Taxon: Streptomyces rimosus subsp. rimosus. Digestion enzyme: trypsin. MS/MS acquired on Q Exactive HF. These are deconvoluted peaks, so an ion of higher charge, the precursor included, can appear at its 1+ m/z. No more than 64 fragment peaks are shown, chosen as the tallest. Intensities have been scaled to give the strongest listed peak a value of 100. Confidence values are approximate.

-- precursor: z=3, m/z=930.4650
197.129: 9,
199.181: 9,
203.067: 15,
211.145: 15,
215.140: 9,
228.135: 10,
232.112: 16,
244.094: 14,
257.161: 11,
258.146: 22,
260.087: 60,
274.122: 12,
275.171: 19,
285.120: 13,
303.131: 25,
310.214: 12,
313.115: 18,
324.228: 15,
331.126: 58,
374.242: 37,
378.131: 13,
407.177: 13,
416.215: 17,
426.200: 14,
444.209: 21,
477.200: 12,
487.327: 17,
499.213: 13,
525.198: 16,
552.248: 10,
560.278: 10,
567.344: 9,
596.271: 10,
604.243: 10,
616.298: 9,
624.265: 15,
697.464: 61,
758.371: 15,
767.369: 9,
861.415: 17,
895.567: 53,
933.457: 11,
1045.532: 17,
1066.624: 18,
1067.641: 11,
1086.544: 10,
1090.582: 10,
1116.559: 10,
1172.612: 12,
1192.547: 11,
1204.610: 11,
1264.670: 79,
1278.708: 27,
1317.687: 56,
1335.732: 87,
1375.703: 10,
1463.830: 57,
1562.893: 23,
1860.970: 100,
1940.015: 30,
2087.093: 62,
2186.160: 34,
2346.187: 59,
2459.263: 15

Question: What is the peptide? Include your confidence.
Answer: SDGALC(cam)VFFDDVKGPDGNPTPLIVQK
Posterior probability: 0.99
Could also be: n/a

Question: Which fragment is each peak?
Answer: {"1335.732": "y13+", "2087.093": "y19+", "697.464": "y6+", "260.087": "b3+", "2346.187": "y21+", "331.126": "b4+", "1463.830": "y14+", "895.567": "y8+", "374.242": "y3+", "2186.160": "y20+", "1940.015": "y18+", "1278.708": "y12+", "303.131": "a4+", "1562.893": "y15+", "258.146": "y2-NH3+", "444.209": "b5+", "275.171": "y2+", "1066.624": "y10+", "313.115": "b4-H2O+", "416.215": "a5+", "487.327": "y4+", "525.198": "internal-FFDD", "324.228": "internal-PLI", "203.067": "b2+", "2459.263": "y22+", "211.145": "internal-PL", "426.200": "b5-H2O+", "244.094": "internal-DGA", "378.131": "internal-FDD", "407.177": "internal-C(cam)VF", "477.200": "internal-FDDV", "274.122": "internal-LC(cam)", "257.161": "y2-H2O+", "228.135": "internal-VQ", "604.243": "b6+"}

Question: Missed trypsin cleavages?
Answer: Yes, 1; the enzyme did not cut after K13.

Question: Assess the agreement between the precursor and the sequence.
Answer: Against the calculated m/z of 930.4653, the error is -0.4 ppm.